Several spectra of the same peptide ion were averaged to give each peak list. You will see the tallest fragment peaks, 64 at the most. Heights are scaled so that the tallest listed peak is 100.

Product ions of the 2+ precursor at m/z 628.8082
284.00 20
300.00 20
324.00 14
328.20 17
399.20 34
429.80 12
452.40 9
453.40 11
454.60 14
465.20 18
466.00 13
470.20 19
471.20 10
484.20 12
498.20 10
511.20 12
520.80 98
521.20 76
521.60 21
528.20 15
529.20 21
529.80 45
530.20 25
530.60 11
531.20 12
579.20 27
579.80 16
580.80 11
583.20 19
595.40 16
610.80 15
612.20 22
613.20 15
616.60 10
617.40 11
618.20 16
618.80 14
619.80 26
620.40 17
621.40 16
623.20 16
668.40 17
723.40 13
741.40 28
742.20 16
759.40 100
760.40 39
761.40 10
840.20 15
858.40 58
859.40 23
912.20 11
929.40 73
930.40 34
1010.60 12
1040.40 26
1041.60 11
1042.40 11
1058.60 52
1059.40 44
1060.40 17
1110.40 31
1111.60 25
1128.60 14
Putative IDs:
1. VVEAVEC(cam)WHK (99%)
PTMs: carbamidomethylation on C7
Elemental formula: C56H85N15O16S
Calculated monoisotopic mass: 1255.6019 Da
Peak assignments:
mz,ion
284.00,y2
328.20,b3
399.20,b4
429.80,y6^2+
465.20,y7^2+
470.20,y3
498.20,b5
529.80,y8^2+
612.20,y4-H2O
619.80,parent-H2O^2+
759.40,y5
760.40,y5 M+1
858.40,y6
859.40,y6 M+1
929.40,y7
930.40,y7 M+1
1040.40,y8-H2O
1041.60,y8-H2O M+1
1058.60,y8
1110.40,b9
1111.60,b9 M+1

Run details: Species of origin: Danio rerio. Acquired with CID fragmentation. Fragment tolerance: 0.5 m/z.